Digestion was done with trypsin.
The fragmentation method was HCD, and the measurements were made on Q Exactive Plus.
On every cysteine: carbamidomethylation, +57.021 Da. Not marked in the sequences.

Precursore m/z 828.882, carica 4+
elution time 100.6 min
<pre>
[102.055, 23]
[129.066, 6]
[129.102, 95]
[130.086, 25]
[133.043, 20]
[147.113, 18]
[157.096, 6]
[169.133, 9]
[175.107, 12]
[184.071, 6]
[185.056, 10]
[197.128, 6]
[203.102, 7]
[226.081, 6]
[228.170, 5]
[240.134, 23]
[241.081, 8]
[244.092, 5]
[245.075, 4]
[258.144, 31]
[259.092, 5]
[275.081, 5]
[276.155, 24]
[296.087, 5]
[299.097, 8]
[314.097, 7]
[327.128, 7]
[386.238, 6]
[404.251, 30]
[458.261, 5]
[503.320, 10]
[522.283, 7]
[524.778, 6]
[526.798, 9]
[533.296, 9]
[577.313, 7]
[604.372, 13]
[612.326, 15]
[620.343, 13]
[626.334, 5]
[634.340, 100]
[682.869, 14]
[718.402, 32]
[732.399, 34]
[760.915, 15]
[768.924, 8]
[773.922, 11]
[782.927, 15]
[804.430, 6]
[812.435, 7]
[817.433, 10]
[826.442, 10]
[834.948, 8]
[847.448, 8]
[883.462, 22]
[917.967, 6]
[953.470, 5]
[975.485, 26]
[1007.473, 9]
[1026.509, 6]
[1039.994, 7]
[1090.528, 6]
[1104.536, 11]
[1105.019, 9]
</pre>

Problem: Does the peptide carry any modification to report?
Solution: Yes - phosphorylation on S17.

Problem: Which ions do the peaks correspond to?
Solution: {"147.113": "y(1) +K", "276.155": "y(2) +E", "404.251": "y(3) +K", "503.320": "y(4) +V", "604.372": "y(5) +T", "847.448": "y(7) +NE", "1007.473": "y(8) +C", "203.102": "b(2) +TT", "526.798": "b(9)^2", "577.313": "b(10)^2 +T", "634.340": "b(11)^2 +N", "682.869": "b(12)^2 +P", "732.399": "b(13)^2 +V", "782.927": "b(14)^2 +T", "522.283": "b(14)^3", "826.442": "b(15)^2 +S", "883.462": "b(16)^2 +N", "129.102": "y(1)-H2O", "130.086": "y(1)-NH3", "258.144": "y(2)-H2O", "386.238": "y(3)-H2O", "773.922": "b(14)-H2O^2", "817.433": "b(15)-H2O^2", "917.967": "b(17)-H3PO4^2", "975.485": "b(18)-H3PO4^2", "1039.994": "b(19)-H3PO4^2", "1104.536": "b(20)-H3PO4^2", "175.107": "a(2)", "169.133": "PV-CO internal", "197.128": "PV internal", "226.081": "NE-H2O internal", "228.170": "VK internal", "241.081": "EE-H2O internal", "244.092": "NE internal", "245.075": "DE internal", "259.092": "EE internal", "275.081": "CN internal", "458.261": "ETVK internal", "102.055": "imm(E)", "133.043": "imm(C(cam))"}

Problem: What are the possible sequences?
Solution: TTPLRRPTETNPVTSNS[+79.9663]DEECNETVKEK (strong, 90%); else TTPLRRPTETNPVTS[+79.9663]NSDEECNETVKEK (very weak, 5%)
The peaks do not settle the modification site.

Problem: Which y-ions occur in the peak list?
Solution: y1, y2, y3, y4, y5, y7 and y8.

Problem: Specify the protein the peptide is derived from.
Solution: Transcriptional regulator ATRX (ATRX, P46100), residues 661 to 688.